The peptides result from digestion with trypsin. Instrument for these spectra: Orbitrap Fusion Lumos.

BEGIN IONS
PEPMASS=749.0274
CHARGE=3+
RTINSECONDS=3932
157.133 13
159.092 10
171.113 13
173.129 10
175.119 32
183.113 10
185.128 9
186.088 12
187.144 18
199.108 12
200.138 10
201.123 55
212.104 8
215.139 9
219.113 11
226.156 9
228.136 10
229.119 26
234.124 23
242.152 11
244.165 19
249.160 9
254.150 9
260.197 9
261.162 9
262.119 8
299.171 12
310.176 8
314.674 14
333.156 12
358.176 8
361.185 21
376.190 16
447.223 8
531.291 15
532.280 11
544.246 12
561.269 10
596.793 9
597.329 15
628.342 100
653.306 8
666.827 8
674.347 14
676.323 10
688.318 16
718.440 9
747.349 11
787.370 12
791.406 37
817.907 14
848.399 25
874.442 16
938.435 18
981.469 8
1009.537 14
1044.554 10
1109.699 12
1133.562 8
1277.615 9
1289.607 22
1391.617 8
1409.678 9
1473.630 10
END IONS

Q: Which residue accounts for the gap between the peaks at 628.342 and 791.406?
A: Gap 163.064: tyrosine (Y), residue mass 163.063.

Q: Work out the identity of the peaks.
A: y1 +R at 175.119; y3 +AD at 361.185; y5 +GI at 531.291; y6 +P at 628.342; y6++ at 314.674; y7 +Y at 791.406; y8 +M(ox) at 938.435; b2 +DL at 229.119; b3 +F at 376.190; b4 +A at 447.223; b5 +N at 561.269; b6 +I at 674.347; y8-CH4SO at 874.442; y11-CH4SO at 1133.562; y13-CH4SO at 1277.615; b3-H2O at 358.176; b5-NH3 at 544.246; b13-H2O at 1289.607; a2 at 201.123; int(IA-CO) at 157.133; int(GI) at 171.113; int(IA) at 185.128; int(AN) at 186.088; int(NI-CO) at 200.138; int(FA) at 219.113; int(NI) at 228.136; int(GIA) at 242.152; int(LF) at 261.162; int(ANI) at 299.171; int(FAN) at 333.156

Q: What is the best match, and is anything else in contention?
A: DLFANIVMSGGTTM(ox)YPGIADR [high]

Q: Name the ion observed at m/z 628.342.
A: The ion y6 gives the peak at m/z 628.342; it corresponds to the last 6 residues (PGIADR), charge 1+.

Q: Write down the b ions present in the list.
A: b2, b3, b4, b5 and b6.